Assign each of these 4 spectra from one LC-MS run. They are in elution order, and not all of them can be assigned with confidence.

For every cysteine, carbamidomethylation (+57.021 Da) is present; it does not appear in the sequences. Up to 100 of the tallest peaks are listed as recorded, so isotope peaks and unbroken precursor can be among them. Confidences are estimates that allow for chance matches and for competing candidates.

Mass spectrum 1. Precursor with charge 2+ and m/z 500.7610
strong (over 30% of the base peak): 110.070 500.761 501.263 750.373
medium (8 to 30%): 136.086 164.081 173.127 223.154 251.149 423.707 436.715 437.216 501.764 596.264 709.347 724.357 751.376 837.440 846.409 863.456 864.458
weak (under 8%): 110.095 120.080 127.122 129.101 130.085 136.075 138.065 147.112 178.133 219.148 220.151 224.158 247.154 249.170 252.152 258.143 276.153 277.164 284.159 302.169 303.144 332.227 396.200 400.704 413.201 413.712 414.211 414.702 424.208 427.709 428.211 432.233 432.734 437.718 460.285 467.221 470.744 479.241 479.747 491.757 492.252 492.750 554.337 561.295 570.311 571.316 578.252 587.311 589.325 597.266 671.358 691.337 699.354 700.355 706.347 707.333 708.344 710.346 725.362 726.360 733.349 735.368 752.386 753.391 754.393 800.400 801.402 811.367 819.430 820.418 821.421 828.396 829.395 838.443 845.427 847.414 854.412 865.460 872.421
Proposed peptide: unassigned

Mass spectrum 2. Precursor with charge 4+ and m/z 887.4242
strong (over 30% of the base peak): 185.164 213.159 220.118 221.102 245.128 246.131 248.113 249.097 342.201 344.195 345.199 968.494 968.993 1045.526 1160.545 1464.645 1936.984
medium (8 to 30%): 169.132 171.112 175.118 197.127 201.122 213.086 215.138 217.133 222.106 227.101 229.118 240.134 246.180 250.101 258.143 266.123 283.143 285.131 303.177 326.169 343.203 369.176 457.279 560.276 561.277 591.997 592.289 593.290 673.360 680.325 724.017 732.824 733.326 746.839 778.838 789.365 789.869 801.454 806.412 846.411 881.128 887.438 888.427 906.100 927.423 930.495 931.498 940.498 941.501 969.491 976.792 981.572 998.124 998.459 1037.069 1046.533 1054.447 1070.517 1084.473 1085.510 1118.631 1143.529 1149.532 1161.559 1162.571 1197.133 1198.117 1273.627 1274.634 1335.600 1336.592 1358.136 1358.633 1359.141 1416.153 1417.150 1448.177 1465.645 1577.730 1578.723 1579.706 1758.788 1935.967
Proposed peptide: IVELTPN(deam)GVIDRYM(ox)TFDEYLDDEKIQEQR 85%
Molecular formula: C155H240N38O55S
Mass error: -5.5 ppm
Source protein: Probable ATP-binding protein YbiT (Fjoh_4550, A5FB71)
Protein positions: 505-533
Residues whose order the peaks leave open: I1-V2, L4-Y19, Q26-E27
Annotation: a2 185.164 | b2 213.159 | y9 1160.545 | b3 342.201 | y8 1045.526 | y5 673.360 | y4 560.276 | y7 930.495 | y1 175.118 | y2 303.177 | y10 1273.627 | y6 801.454 | y10 M+1 1274.634 | y7 M+1 931.498 | y8 M+1 1046.533 | y9-NH3 1143.529 | b3 M+1 343.203 | y4 M+1 561.277

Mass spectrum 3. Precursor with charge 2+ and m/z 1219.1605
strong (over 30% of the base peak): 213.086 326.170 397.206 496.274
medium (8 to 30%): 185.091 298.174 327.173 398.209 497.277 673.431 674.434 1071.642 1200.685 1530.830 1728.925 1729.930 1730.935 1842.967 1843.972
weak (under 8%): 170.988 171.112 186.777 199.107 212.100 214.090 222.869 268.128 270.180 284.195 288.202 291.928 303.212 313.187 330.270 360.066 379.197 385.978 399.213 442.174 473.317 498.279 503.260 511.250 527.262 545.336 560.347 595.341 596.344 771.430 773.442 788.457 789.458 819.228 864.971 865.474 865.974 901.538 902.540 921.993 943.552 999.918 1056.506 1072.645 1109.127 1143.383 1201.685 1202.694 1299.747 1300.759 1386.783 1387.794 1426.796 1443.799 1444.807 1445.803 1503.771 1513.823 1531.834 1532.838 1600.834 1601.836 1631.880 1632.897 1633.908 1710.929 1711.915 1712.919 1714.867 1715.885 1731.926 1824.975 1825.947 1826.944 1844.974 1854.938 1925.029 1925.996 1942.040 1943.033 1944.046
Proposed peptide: (+26)-DAIAVVNPTSGSVEGILDLSGLRK 90%
Mass error: -6.5 ppm
Source protein: Glutamine cyclotransferase (Fjoh_4569, A5FB48)
Protein positions: 287-310
Residues whose order the peaks leave open: D1-A2, G15-I16, G21-L22, R23-K24
Annotation: b4 397.206 | b3 326.170 | b2 213.086 | b5 496.274 | y17 M+1 1729.930 | y17 1728.925 | y6 673.431 | y18 M+1 1843.972 | y10 1071.642 | b4 M+1 398.209 | y18 1842.967 | a2 185.091 | b3 M+1 327.173 | a3 298.174 | y17 M+2 1730.935 | y11 1200.685 | b5 M+1 497.277 | y15 1530.830 | y6 M+1 674.434 | y19 1942.040 | y10 M+1 1072.645 | y14 1443.799 | y19 M+1 1943.033 | y8 901.538 | y14 M+1 1444.807 | b6 595.341 | y11 M+1 1201.685 | y17^2+ 864.971 | y7 788.457 | y5 560.347 | y18 M+2 1844.974 | y12 1299.747 | y15 M+1 1531.834 | y17-NH3 1711.915 | y18-NH3 1825.947 | y13 1386.783 | b2 M+1 214.090 | y18-NH3 M+1 1826.944 | y17^2+ M+1 865.474 | y16 1631.880 | y14 M+2 1445.803 | y8 M+1 902.540 | y4 473.317 | y15 M+2 1532.838 | y13 M+1 1387.794 | y19 M+2 1944.046 | y17^2+ M+2 865.974 | y17-H2O 1710.929 | internal-AV 171.112 | internal-AVV 270.180 | internal-IAV 284.195 | y11 M+2 1202.694 | y15-NH3 1513.823 | y18^2+ 921.993 | y14-NH3 1426.796 | y17 M+3 1731.926 | y19-NH3 1925.029 | internal-VVN 313.187 | y12 M+1 1300.759 | y7 M+1 789.458 | b4 M+2 399.213 | y18-H2O 1824.975 | y17-NH3 M+1 1712.919 | b4-H2O 379.197 | y7-NH3 771.430 | b6 M+1 596.344 | y2 303.212 | internal-NP 212.100 | internal-PT 199.107 | b5 M+2 498.279

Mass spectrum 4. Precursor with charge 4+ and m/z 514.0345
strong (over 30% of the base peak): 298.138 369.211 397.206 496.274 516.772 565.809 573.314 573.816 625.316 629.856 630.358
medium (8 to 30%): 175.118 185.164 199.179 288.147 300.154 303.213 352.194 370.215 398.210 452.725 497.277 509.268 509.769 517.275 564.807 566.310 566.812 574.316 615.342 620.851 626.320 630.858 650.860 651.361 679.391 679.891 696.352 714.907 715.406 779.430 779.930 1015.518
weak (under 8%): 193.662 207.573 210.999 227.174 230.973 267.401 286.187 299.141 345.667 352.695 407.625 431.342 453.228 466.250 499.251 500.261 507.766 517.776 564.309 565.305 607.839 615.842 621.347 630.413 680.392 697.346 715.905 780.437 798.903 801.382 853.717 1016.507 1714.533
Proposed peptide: (+26)-VGDVVEAVILTLDREDRK 90%
Mass error: -6.1 ppm
Source protein: 30S ribosomal protein S1 (rpsA, A5FG81)
Protein positions: 349-366
Residues whose order the peaks leave open: V1-D3, L12-D13, R14-D16, R17-K18
Annotation: b4 397.206 | y10^2+ 629.856 | y9^2+ 573.314 | b3 298.138 | y9^2+ M+1 573.816 | y10^2+ M+1 630.358 | b6 625.316 | b5 496.274 | a4 369.211 | y8^2+ 516.772 | y11^2+ 679.391 | y12^2+ 714.907 | y12^2+ M+1 715.406 | y9^2+ M+2 574.316 | y10^2+ M+2 630.858 | y11^2+ M+1 679.891 | b7 696.352 | b4 M+1 398.210 | y5^2+ 352.194 | y8^2+ M+1 517.275 | b6 M+1 626.320 | y13^2+ 779.430 | y10-H2O^2+ 620.851 | y2 303.213 | a4 M+1 370.215 | b5 M+1 497.277 | internal-IL-CO 199.179 | y8-NH3 1015.518 | y9-H2O^2+ M+1 564.807 | internal-VEA 300.154 | y13^2+ M+1 779.930 | y9-H2O^2+ 564.309 | y12^2+ M+2 715.905 | y8^2+ M+2 517.776 | y5^2+ M+1 352.695 | internal-IL 227.174 | b3 M+1 299.141 | y9-H2O^2+ M+2 565.305 | y6-NH3 801.382 | y10-H2O^2+ M+1 621.347 | y11^2+ M+2 680.392 | y2-NH3 286.187 | y8-H2O^2+ 507.766 | y13^2+ M+2 780.437 | y7^2+ 466.250

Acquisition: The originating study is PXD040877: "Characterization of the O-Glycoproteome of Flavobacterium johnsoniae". Source species: Flavobacterium johnsoniae UW101. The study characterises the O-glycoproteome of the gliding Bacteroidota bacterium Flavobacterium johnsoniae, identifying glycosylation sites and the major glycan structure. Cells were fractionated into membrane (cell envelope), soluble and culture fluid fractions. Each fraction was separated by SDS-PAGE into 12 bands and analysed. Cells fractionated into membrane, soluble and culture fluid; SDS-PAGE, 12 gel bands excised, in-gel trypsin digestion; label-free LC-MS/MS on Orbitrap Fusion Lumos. Sample conditions: strain: UW101; material: soluble fraction; extract: SDS-PAGE gel bands, trypsin digest. The peptides result from digestion with trypsin. Spectra from Orbitrap Fusion Lumos.